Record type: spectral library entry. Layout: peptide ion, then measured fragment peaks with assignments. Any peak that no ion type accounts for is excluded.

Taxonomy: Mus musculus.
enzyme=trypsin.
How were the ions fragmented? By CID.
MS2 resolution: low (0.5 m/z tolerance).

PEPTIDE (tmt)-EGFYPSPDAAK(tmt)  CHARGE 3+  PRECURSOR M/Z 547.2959
541.4 [100] <parent-H2O 3+>
365.8 [65] <y5 2+>
457.6 [21] <y7 2+>
597.4 [16] <b9 2+>
726.1 [16] <b4>
910.2 [15] <b6>
376.2 [14] <y1>
455.8 [10] <b6 2+>
495.0 [9] <b7-H2O 2+>
447.2 [8] <y2>
727.1 [7] <b4 M+1>
518.3 [5] <y3>
730.1 [4] <y5>
412.3 [2] <b5 2+>
731.2 [2] <y5 M+1>
377.2 [2] <y1 M+1>
Probability: 99%

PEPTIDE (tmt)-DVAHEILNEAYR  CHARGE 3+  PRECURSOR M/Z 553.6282
391.2 [100] <b5 2+>
447.7 [70] <b6 2+>
547.7 [59] <parent-H2O 3+>
652.1 [42] <y5 or b4>
765.2 [38] <y6>
504.2 [32] <y8 2+ or b7 2+>
326.7 [29] <b4 2+ or y5 2+>
878.2 [24] <y7>
515.2 [21] <b3>
625.8 [15] <b9 2+>
538.2 [15] <y4>
661.3 [12] <b10 2+>
409.0 [11] <y3>
1007.3 [10] <y8 or b7>
561.3 [9] <b8 2+>
766.2 [8] <y6 M+1>
572.6 [6] <y9 2+>
657.6 [6] <y11 2+>
879.3 [5] <y7 M+1>
338.0 [5] <y2>
742.7 [4] <b11 2+>
345.2 [3] <b1>
Probability: 99%

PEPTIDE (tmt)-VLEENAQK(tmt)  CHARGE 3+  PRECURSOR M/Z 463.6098
443.3 [100] <b6 2+>
457.7 [93] <parent-H2O 3+>
376.2 [55] <y1>
504.2 [34] <y2>
442.4 [32] <b2>
507.3 [20] <b7 2+>
288.2 [19] <y3 2+>
252.8 [15] <y2 2+>
345.3 [11] <y4 2+>
571.3 [10] <b3>
505.1 [9] <y2 M+1>
377.3 [9] <y1 M+1>
Probability: 99%